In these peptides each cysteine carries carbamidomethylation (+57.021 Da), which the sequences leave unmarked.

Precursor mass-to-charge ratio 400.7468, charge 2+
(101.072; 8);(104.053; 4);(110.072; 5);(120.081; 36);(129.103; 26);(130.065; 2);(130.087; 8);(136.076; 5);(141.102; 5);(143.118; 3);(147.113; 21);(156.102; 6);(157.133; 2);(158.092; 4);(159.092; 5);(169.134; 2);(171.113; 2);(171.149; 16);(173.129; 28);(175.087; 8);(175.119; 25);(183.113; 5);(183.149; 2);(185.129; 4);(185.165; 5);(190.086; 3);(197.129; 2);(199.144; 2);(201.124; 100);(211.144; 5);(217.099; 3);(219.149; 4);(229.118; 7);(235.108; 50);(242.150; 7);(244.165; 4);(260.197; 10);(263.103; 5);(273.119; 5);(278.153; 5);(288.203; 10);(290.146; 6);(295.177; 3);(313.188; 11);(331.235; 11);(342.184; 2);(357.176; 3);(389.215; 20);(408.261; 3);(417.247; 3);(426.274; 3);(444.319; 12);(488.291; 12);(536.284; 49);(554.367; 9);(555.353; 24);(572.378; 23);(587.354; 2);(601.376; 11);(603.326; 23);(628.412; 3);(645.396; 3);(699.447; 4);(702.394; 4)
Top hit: DIQLALK
Est. probability: 0.99
Modified residues: none; Formula: C36H65N9O11; Monoisotopic mass: 799.4804 Da; Error: -1.6 ppm; Explained intensity: 38%; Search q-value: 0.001; From protein: Histone H3 variant (Tb10.61.1090, Q387X7); Position in protein: 127-133; Protein's organism: Trypanosoma brucei
Matched peaks:
(101.072; 8) <immonium Q>;(104.053; 4) <?>;(110.072; 5) <?>;(120.081; 36) <?>;(129.103; 26) <y1-H2O>;(130.065; 2) <?>;(130.087; 8) <y1-NH3>;(136.076; 5) <?>;(141.102; 5) <?>;(143.118; 3) <?>;(147.113; 21) <y1>;(156.102; 6) <?>;(157.133; 2) <?>;(158.092; 4) <?>;(159.092; 5) <?>;(169.134; 2) <?>;(171.113; 2) <?>;(171.149; 16) <?>;(173.129; 28) <?>;(175.087; 8) <?>;(175.119; 25) <?>;(183.113; 5) <?>;(183.149; 2) <?>;(185.129; 4) <?>;(185.165; 5) <?>;(190.086; 3) <?>;(197.129; 2) <?>;(199.144; 2) <?>;(201.124; 100) <a2>;(211.144; 5) <?>;(217.099; 3) <?>;(219.149; 4) <?>;(229.118; 7) <b2>;(235.108; 50) <?>;(242.150; 7) <?>;(244.165; 4) <?>;(260.197; 10) <y2>;(263.103; 5) <?>;(273.119; 5) <?>;(278.153; 5) <?>;(288.203; 10) <?>;(290.146; 6) <?>;(295.177; 3) <?>;(313.188; 11) <int. QLA>;(331.235; 11) <y3>;(342.184; 2) <?>;(357.176; 3) <b3>;(389.215; 20) <?>;(408.261; 3) <?>;(417.247; 3) <?>;(426.274; 3) <int. IQLA>;(444.319; 12) <y4>;(488.291; 12) <?>;(536.284; 49) <?>;(554.367; 9) <?>;(555.353; 24) <y5-NH3>;(572.378; 23) <y5>;(587.354; 2) <?>;(601.376; 11) <?>;(603.326; 23) <?>;(628.412; 3) <?>;(645.396; 3) <?>;(699.447; 4) <?>;(702.394; 4) <?>

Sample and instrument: Taxonomy: Trypanosoma brucei. Conditions of this sample: material: cells; time: bloodstream form. The proteins had been digested by trypsin. Measurements were performed with Q Exactive as the instrument. These are deconvoluted peaks, so an ion of higher charge, the precursor included, can appear at its 1+ m/z.